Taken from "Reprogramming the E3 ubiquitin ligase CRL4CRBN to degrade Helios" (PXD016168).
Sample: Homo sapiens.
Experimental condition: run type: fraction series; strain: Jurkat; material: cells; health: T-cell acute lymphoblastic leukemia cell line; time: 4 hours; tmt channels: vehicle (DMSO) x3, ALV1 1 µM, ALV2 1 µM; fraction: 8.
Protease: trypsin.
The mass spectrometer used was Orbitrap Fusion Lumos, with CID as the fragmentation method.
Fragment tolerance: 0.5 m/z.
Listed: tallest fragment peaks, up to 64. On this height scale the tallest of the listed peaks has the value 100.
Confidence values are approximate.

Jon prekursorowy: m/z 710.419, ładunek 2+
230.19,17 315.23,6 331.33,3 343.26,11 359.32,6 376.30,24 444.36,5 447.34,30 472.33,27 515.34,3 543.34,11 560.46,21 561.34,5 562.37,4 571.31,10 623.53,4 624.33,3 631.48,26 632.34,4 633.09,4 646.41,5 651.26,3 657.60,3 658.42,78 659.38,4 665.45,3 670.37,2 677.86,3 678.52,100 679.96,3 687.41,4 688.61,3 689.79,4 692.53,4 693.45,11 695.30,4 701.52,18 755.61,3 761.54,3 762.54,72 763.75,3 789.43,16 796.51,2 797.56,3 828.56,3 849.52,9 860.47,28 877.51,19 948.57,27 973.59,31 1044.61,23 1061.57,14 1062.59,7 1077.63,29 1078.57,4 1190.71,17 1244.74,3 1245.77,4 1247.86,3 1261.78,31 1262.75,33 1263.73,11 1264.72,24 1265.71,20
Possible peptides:
  [TMT6plex]-LEADMALAK[TMT6plex] - 0.99
Chemical formula: C57[13C]8H112N12[15N]2O18S | Monoisotopic mass: 1418.8209 Da | Bond coverage: 8 of 8 | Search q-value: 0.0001 | Observed mass: 1418.823 Da | Stretches of unproven order: none
Explained peaks:
230.19,17[unassigned] 315.23,6[a1] 331.33,3[unassigned] 343.26,11[b1] 359.32,6[y1-NH3] 376.30,24[y1] 444.36,5[a2] 447.34,30[y2] 472.33,27[b2] 515.34,3[a3] 543.34,11[b3] 560.46,21[y3] 561.34,5[y3 13C] 562.37,4[unassigned] 571.31,10[unassigned] 623.53,4[unassigned] 624.33,3[unassigned] 631.48,26[y4] 632.34,4[y4 13C] 633.09,4[unassigned] 646.41,5[unassigned] 651.26,3[unassigned] 657.60,3[unassigned] 658.42,78[b4] 659.38,4[b4 13C] 665.45,3[unassigned] 670.37,2[unassigned] 677.86,3[unassigned] 678.52,100[unassigned] 679.96,3[unassigned] 687.41,4[unassigned] 688.61,3[unassigned] 689.79,4[unassigned] 692.53,4[unassigned] 693.45,11[unassigned] 695.30,4[unassigned] 701.52,18[parent-H2O(2+)] 755.61,3[unassigned] 761.54,3[unassigned] 762.54,72[y5] 763.75,3[unassigned] 789.43,16[b5] 796.51,2[unassigned] 797.56,3[unassigned] 828.56,3[unassigned] 849.52,9[unassigned] 860.47,28[b6] 877.51,19[y6] 948.57,27[y7] 973.59,31[b7] 1044.61,23[b8] 1061.57,14[unassigned] 1062.59,7[unassigned] 1077.63,29[y8] 1078.57,4[y8 13C] 1190.71,17[unassigned] 1244.74,3[unassigned] 1245.77,4[unassigned] 1247.86,3[unassigned] 1261.78,31[unassigned] 1262.75,33[unassigned] 1263.73,11[unassigned] 1264.72,24[unassigned] 1265.71,20[unassigned]